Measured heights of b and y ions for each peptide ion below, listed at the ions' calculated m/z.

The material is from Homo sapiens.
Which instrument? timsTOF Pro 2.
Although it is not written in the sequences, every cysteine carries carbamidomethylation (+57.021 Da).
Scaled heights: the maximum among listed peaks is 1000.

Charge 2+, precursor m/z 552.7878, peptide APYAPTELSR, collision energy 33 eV
(332.160,901) = b3
(403.198,803) = b4
(500.250,620) = b5
(601.298,1000) = b6
(702.378,437) = y6
(773.415,873) = y7
(930.457,605) = b9

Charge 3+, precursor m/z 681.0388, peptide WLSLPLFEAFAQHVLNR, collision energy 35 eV
(300.171,841) = b2
(402.246,935) = y3
(492.772,542) = y8²⁺
(501.314,505) = y4
(638.373,607) = y5
(666.346,1000) = y11²⁺
(766.432,458) = y6
(771.415,729) = y13²⁺
(837.469,93) = y7
(984.537,103) = y8
(986.535,187) = b8
(1055.574,402) = y9
(1184.617,84) = y10
(1331.686,150) = y11

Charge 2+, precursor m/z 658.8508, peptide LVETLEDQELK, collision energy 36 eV
(389.239,204) = y3
(517.298,538) = y4
(556.334,624) = b5
(632.325,871) = y5
(761.368,226) = y6
(874.452,731) = y7
(975.499,1000) = y8
(1104.542,516) = y9
(1203.610,409) = y10

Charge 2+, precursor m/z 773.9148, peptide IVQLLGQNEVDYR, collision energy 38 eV
(338.182,551) = y2
(341.218,1000) = b3
(453.209,321) = y3
(454.302,337) = b4
(552.278,358) = y4
(567.386,283) = b5
(624.408,118) = b6
(681.320,310) = y5
(795.363,390) = y6
(923.422,300) = y7
(980.443,625) = y8
(995.552,390) = b9
(1093.527,497) = y9
(1094.620,128) = b10
(1206.611,246) = y10
(1334.670,203) = y11

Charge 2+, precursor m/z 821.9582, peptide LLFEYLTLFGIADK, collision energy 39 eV
(374.244,1000) = b3
(650.351,551) = y6
(666.350,786) = b5
(763.435,367) = y7
(779.434,541) = b6
(864.483,531) = y8
(977.567,245) = y9
(1140.630,459) = y10
(1140.634,684) = b9
(1269.672,623) = y11
(1416.741,663) = y12

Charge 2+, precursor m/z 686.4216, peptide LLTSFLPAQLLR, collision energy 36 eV
(227.175,69) = b2
(288.203,34) = y2
(328.223,105) = b3
(401.287,69) = y3
(415.255,28) = b4
(529.346,138) = y4
(562.324,59) = b5
(600.383,81) = y5
(697.436,1000) = y6
(810.520,600) = y7
(957.588,211) = y8
(971.556,19) = b9
(1044.620,144) = y9
(1145.668,301) = y10
(1258.752,50) = y11

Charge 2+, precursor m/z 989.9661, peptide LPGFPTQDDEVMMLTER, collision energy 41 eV
(304.162,461) = y2
(405.209,469) = y3
(415.234,320) = b4
(512.287,164) = b5
(518.293,438) = y4
(649.334,1000) = y5
(741.393,422) = b7
(780.374,344) = y6
(856.420,641) = b8
(971.447,148) = b9
(1008.485,70) = y8
(1330.598,172) = b12
(1366.598,609) = y11
(1467.645,344) = y12
(1564.698,469) = y13

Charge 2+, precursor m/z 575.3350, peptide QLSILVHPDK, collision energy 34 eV
(242.150,634) = b2
(262.140,715) = y2
(329.182,496) = b3
(359.193,537) = y3
(496.251,219) = y4
(595.320,1000) = y5
(708.404,569) = y6
(821.488,203) = y7
(908.520,772) = y8
(1021.604,398) = y9

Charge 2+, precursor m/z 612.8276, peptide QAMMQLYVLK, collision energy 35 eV
(260.197,461) = y2
(359.265,484) = y3
(522.329,258) = y4
(635.413,1000) = y5
(703.327,500) = b6
(763.471,359) = y6
(894.512,430) = y7
(1025.552,898) = y8

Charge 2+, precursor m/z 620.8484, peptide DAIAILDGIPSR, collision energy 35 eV
(300.155,343) = b3
(359.204,286) = y3
(371.193,326) = b4
(472.288,249) = y4
(484.277,294) = b5
(529.309,567) = y5
(597.361,45) = b6
(644.336,588) = y6
(757.420,1000) = y7
(769.409,167) = b8
(870.504,343) = y8
(941.541,465) = y9
(1054.625,176) = y10

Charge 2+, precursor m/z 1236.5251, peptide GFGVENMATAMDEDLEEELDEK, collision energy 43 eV
(735.313,764) = b7
(806.350,597) = b8
(891.394,681) = y7
(907.398,486) = b9
(978.435,583) = b10
(1224.502,1000) = b12

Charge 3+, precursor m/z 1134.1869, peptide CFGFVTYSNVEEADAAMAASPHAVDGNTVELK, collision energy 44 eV
(308.106,585) = b2
(365.128,1000) = b3
(512.196,204) = b4
(591.809,469) = y11²⁺
(611.265,796) = b5
(683.852,510) = y13²⁺
(712.312,190) = b6
(719.370,449) = y14²⁺
(760.420,279) = y7
(855.928,986) = y17²⁺
(875.376,408) = b7
(875.447,408) = y8
(962.408,252) = b8
(974.515,442) = y9
(984.478,449) = y20²⁺
(1045.552,428) = y10
(1076.451,61) = b9
(1113.521,388) = y22²⁺
(1175.519,259) = b10
(1220.076,395) = y24²⁺
(1263.557,469) = b24²⁺
(1263.593,796) = y25²⁺
(1279.664,136) = y12
(1304.562,68) = b11
(1345.124,422) = y26²⁺
(1395.648,320) = y27²⁺
(1433.604,211) = b12
(1445.182,61) = y28²⁺

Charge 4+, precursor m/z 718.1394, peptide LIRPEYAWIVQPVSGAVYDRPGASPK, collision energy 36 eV
(383.277,726) = b3
(414.222,488) = y8²⁺
(515.279,833) = b8²⁺
(556.309,810) = y6
(571.821,512) = b9²⁺
(609.317,798) = y12²⁺
(652.833,214) = y13²⁺
(712.410,881) = y7
(750.894,714) = y15²⁺
(827.437,643) = y8
(843.472,322) = b7
(864.457,798) = y17²⁺
(920.999,452) = y18²⁺
(990.500,1000) = y9
(1029.552,405) = b8
(1079.570,107) = b19²⁺
(1142.636,107) = b9
(1160.606,381) = y11
(1217.627,143) = y12
(1241.704,310) = b10
(1304.659,786) = y13
(1369.763,393) = b11

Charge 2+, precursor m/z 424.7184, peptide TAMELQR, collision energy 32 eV
(303.178,1000) = y2
(416.262,628) = y3
(545.304,543) = y4
(676.345,962) = y5
(747.382,609) = y6